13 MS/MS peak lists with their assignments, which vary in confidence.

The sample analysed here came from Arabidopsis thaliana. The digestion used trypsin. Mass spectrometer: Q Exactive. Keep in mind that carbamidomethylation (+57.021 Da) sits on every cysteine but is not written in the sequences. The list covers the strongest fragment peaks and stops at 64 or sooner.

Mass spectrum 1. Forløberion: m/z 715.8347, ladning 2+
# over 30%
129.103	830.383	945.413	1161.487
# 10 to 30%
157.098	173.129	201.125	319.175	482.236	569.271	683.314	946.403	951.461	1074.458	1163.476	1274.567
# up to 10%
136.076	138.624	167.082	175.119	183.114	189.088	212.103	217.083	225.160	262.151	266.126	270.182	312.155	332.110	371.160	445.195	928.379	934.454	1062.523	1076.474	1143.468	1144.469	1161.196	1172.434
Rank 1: GVISEDFNSYGSR - 0.99
Explained intensity: 84%
Cleavages seen: 11 of 12
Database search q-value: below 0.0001
Ions assigned: a2 129.103 | imm. Y 136.076 | b2 157.098 | internal-IS-CO 173.129 | y1 175.119 | internal-IS-H2O 183.114 | internal-SE-CO 189.088 | internal-IS 201.125 | internal-SE 217.083 | y2 262.151 | b3 270.182 | y3 319.175 | internal-SED 332.110 | internal-ISED 445.195 | y4 482.236 | y5 569.271 | y6 683.314 | y7 830.383 | y8-NH3 928.379 | y8 945.413 | y9 1074.458 | y10-H2O 1143.468 | y10-NH3 1144.469 | y10 1161.487 | y11 1274.567

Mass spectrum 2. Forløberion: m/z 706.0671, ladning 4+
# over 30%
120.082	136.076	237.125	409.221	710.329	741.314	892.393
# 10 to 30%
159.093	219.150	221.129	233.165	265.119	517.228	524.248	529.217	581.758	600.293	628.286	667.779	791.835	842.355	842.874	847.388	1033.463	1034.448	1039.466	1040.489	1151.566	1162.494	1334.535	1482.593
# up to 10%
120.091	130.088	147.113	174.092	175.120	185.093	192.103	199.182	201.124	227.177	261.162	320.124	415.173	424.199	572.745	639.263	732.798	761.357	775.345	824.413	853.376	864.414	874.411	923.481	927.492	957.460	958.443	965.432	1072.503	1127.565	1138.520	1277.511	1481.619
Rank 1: TYGGYHNVFVTTFGDEGEHWDSFR - 0.99
Explained intensity: 70%
Cleavages seen: 15 of 23
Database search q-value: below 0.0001
Taxon: Arabidopsis thaliana
Ions assigned: imm. F 120.082 | imm. Y 136.076 | imm. W 159.093 | y1 175.120 | internal-VT 201.124 | a2 237.125 | b2 265.119 | internal-FGD 320.124 | y3 409.221 | internal-YHN 415.173 | y6^2+ 424.199 | y8^2+ 517.228 | y4 524.248 | y9-H2O^2+ 572.745 | y9^2+ 581.758 | y10^2+ 639.263 | y11^2+ 667.779 | y5 710.329 | y12-NH3^2+ 732.798 | y12^2+ 741.314 | y13^2+ 791.835 | y14^2+ 842.355 | y6 847.388 | b8 892.393 | y16^2+ 965.432 | y8 1033.463 | b9 1039.466 | b10 1138.520 | y9 1162.494 | y10 1277.511 | y11 1334.535 | y12 1481.619

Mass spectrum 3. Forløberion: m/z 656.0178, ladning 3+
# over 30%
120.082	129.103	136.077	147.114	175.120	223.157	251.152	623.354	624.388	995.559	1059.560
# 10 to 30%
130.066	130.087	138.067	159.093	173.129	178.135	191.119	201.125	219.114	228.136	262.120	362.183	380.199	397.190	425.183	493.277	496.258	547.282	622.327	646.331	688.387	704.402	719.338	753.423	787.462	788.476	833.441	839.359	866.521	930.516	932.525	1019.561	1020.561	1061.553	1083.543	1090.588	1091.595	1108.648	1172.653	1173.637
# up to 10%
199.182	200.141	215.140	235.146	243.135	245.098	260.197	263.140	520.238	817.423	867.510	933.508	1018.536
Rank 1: INVHLVPHSHDDVGWLK - 0.30; or LNVHLVPHSHDDVGWLK - 0.30; or anything else - 0.40
I/L variants: identical fragment masses.
Ions assigned (best match): y1-H2O 129.103 | y1-NH3 130.087 | y1 147.114 | imm. W 159.093 | a2 200.141 | b2 228.136 | y2 260.197 | y9-NH3^2+ 520.238 | y14^3+ 547.282

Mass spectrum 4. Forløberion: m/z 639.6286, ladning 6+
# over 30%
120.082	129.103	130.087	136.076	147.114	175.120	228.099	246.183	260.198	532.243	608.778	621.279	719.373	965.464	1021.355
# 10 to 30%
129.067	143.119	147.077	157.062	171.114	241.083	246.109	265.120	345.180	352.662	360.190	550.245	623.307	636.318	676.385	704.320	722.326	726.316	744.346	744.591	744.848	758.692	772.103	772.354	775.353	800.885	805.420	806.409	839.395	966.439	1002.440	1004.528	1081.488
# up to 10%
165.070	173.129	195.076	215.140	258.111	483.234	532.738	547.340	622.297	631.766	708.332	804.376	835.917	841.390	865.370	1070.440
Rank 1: SSAVQEEQFGEHTEPCSSEIKDESHGKEESVEVK - 0.60; or anything else - 0.40
Ions assigned: imm. F 120.082 | y1-H2O 129.103 | y1-NH3 130.087 | a2 147.077 | y1 147.114 | b2-H2O 157.062 | b3-H2O 228.099 | b3 246.109 | y2 246.183 | b4 345.180 | y20^3+ 758.692 | y14^2+ 800.885 | y17^2+ 965.464 | y9 1004.528

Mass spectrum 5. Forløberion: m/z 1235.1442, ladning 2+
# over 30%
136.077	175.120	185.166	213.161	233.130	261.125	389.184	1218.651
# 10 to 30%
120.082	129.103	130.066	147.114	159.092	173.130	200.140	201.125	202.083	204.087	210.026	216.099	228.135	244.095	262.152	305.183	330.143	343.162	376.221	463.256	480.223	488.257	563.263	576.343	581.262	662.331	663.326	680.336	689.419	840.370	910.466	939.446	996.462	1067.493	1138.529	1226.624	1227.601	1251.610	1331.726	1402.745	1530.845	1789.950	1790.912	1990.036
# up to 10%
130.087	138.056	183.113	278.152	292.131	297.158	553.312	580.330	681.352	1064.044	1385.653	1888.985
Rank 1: NEVHTVCVGAAIGQACLLLSAGTK - 0.99
Explained intensity: 48%
Cleavages seen: 17 of 23
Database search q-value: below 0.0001
Ions assigned: y1-H2O 129.103 | y1-NH3 130.087 | y1 147.114 | internal-TV-CO 173.130 | internal-TV-H2O 183.113 | internal-TV 201.125 | a2 216.099 | internal-VGA 228.135 | b2 244.095 | y3 305.183 | b3 343.162 | y4 376.221 | y5 463.256 | b4 480.223 | b5-H2O 563.263 | y6 576.343 | b5 581.262 | b6-H2O 662.331 | b6 680.336 | y7 689.419 | b7 840.370 | b8 939.446 | b9 996.462 | y21^2+ 1064.044 | b10 1067.493 | b11 1138.529 | y12 1218.651 | parent-NH3^2+ 1226.624 | b12 1251.610 | y13 1331.726 | y14 1402.745 | y16 1530.845 | y18 1789.950 | y19 1888.985 | y20 1990.036

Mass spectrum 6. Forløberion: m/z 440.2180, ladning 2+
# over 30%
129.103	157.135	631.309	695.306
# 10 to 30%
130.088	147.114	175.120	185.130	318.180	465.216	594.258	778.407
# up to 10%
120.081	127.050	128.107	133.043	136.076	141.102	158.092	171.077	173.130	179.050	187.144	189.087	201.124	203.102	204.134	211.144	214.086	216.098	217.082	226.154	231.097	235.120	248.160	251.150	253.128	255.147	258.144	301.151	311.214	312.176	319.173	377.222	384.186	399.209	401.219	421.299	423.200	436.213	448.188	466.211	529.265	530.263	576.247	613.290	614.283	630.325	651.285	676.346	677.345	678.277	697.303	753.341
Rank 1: AITEM(ox)NGK - 0.99
Explained intensity: 63%
Cleavages seen: 6 of 7
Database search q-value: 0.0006
Ions assigned: y1-H2O 129.103 | y1-NH3 130.088 | y1 147.114 | a2 157.135 | b2 185.130 | internal-TE-CO 203.102 | y2 204.134 | internal-TE 231.097 | y3-NH3 301.151 | y3 318.180 | y4-CH4SO 401.219 | y4-NH3 448.188 | y4 465.216 | y5-CH4SO 530.263 | y5-H2O 576.247 | y5 594.258 | y6-CH4SO 631.309 | y6-NH3 678.277 | y6 695.306

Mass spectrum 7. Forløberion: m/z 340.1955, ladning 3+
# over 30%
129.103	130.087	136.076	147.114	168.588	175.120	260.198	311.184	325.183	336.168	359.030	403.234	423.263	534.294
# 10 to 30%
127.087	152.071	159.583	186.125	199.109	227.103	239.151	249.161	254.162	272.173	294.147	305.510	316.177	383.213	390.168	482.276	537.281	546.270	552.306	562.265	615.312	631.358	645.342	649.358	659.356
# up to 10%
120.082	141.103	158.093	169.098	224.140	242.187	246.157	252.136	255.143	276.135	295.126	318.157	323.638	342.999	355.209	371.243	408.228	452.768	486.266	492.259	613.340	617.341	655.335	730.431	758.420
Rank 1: NVRPEYLK - 0.99
Explained intensity: 47%
Cleavages seen: 7 of 7
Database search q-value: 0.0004
Ions assigned: y1-H2O 129.103 | y1-NH3 130.087 | imm. Y 136.076 | y1 147.114 | a2 186.125 | y2-H2O 242.187 | y2 260.198 | y5-H2O^2+ 316.177 | y5^2+ 325.183 | internal-PEY 390.168 | y6^2+ 403.234 | y3 423.263 | y7^2+ 452.768 | internal-VRPE 482.276 | y4-H2O 534.294 | internal-RPEY 546.270 | y4 552.306 | y5 649.358

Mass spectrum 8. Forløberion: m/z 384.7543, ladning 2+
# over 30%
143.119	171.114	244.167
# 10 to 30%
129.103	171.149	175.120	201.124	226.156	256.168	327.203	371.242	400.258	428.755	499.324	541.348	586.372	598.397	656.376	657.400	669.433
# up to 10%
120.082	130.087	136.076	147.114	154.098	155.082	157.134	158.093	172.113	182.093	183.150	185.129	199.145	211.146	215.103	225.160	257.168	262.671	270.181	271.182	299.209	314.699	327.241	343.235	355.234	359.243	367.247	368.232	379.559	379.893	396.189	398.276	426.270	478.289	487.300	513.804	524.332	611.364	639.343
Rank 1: VAVVGVPK - 0.99
Explained intensity: 56%
Cleavages seen: 7 of 7
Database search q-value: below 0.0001
Ions assigned: y1-H2O 129.103 | y1-NH3 130.087 | a2 143.119 | y1 147.114 | b2 171.114 | internal-VV-CO 171.149 | internal-VV 199.145 | y2-H2O 226.156 | y2 244.167 | internal-VVG 256.168 | b3 270.181 | internal-AVVG 327.203 | y3 343.235 | internal-VVGV 355.234 | a5 398.276 | y4 400.258 | b5 426.270 | y5 499.324 | y6 598.397 | y7 669.433

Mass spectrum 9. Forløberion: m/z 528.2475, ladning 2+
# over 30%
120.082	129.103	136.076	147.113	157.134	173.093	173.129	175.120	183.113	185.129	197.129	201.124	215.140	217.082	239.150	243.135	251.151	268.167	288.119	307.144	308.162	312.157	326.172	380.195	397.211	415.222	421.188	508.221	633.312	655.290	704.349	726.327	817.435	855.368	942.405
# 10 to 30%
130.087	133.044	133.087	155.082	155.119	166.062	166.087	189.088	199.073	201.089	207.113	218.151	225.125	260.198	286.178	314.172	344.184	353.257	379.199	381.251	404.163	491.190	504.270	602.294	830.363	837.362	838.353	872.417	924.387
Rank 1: LSEAFSNCK - 0.99
Explained intensity: 50%
Cleavages seen: 8 of 8
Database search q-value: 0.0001
Taxon: Arabidopsis thaliana
Ions assigned: imm. F 120.082 | y1-H2O 129.103 | y1-NH3 130.087 | imm. C(cam) 133.044 | y1 147.113 | internal-EA-CO 173.093 | a2 173.129 | b2-H2O 183.113 | internal-SE-CO 189.088 | internal-SE-H2O 199.073 | internal-EA 201.089 | b2 201.124 | internal-SE 217.082 | internal-SEA 288.119 | y2 307.144 | b3-H2O 312.157 | y3-NH3 404.163 | y3 421.188 | y4-NH3 491.190 | y4 508.221 | y5 655.290 | y6 726.327 | y7-H2O 837.362 | y7 855.368 | y8-H2O 924.387 | y8 942.405

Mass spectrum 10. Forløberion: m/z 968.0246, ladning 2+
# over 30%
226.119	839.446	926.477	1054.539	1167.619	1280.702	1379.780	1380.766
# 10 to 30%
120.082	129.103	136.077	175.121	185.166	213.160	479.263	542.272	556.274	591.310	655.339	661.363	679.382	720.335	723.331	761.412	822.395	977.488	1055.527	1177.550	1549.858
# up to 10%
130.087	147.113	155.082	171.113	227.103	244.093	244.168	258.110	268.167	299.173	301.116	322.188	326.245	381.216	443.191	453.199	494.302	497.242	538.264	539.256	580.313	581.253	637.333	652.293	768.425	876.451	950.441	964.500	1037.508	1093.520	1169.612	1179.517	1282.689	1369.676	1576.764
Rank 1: AADQGLVILQSPTVGYFR - 0.99
Explained intensity: 60%
Cleavages seen: 12 of 17
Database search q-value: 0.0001
Ions assigned: imm. F 120.082 | imm. Y 136.077 | internal-GL 171.113 | y1 175.121 | internal-LV-CO 185.166 | internal-LV 213.160 | internal-DQ 244.093 | b3 258.110 | internal-QGL 299.173 | internal-DQG 301.116 | y2 322.188 | internal-LVI 326.245 | b5 443.191 | b6-H2O 538.264 | b6-NH3 539.256 | y4 542.272 | b6 556.274 | b7-H2O 637.333 | b7 655.339 | b8 768.425 | y7 839.446 | y8 926.477 | y9-NH3 1037.508 | y9 1054.539 | y10 1167.619 | y11 1280.702 | y12 1379.780 | y14 1549.858

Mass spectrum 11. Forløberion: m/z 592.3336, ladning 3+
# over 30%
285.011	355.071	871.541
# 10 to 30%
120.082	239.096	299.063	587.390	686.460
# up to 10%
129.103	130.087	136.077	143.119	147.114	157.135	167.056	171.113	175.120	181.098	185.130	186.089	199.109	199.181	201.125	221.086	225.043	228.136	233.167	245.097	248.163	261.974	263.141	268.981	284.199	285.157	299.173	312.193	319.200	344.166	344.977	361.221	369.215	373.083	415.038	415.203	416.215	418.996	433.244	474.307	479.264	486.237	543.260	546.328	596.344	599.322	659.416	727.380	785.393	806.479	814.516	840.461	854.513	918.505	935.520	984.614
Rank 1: LAPM(ox)VAAGLEFLLNATK - 0.99
Explained intensity: 18%
Cleavages seen: 11 of 16
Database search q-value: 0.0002
Ions assigned: imm. F 120.082 | y1-H2O 129.103 | y1-NH3 130.087 | y1 147.114 | a2 157.135 | b2 185.130 | y2 248.163 | y3 319.200 | y4-NH3 416.215 | y4 433.244 | y5 546.328 | b6 599.322 | y6 659.416 | b8 727.380 | y7 806.479 | b9 840.461 | y8-NH3 918.505 | y8 935.520

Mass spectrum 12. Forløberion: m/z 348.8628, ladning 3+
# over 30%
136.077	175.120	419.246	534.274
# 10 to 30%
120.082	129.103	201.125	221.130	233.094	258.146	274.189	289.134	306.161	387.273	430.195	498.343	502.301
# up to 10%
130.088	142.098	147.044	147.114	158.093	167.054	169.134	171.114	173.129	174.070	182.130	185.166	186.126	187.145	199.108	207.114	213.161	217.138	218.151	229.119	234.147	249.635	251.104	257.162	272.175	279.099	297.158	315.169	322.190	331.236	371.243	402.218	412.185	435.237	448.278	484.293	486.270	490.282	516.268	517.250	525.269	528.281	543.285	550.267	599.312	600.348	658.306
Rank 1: GKEDLDIVR - 0.99
Explained intensity: 26%
Cleavages seen: 7 of 8
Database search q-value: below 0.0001
Ions assigned: y1-NH3 158.093 | y1 175.120 | b2 186.126 | y2-NH3 257.162 | y2 274.189 | b3-H2O 297.158 | b3 315.169 | y3 387.273 | b4-H2O 412.185 | b4 430.195 | y4-H2O 484.293 | y4 502.301 | b5-H2O 525.269 | b5 543.285 | b6 658.306

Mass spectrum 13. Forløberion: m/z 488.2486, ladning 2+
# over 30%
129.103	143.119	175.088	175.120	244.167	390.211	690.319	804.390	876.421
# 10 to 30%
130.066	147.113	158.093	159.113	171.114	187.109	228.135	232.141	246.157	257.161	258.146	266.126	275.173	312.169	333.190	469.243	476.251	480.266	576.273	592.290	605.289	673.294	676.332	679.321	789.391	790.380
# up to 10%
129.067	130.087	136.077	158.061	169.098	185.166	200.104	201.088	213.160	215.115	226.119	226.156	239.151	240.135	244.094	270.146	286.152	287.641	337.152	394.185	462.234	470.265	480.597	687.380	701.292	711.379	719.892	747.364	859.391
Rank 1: VSVNNETGR - 0.99
Explained intensity: 29%
Cleavages seen: 8 of 8
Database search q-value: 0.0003
Ions assigned: y1-NH3 158.093 | a2 159.113 | b2-H2O 169.098 | y1 175.120 | b2 187.109 | y2-NH3 215.115 | y2 232.141 | y3 333.190 | y6-NH3^2+ 337.152 | y4 462.234 | y5 576.273 | y6-NH3 673.294 | y6 690.319 | y7 789.391 | y8-NH3 859.391 | y8 876.421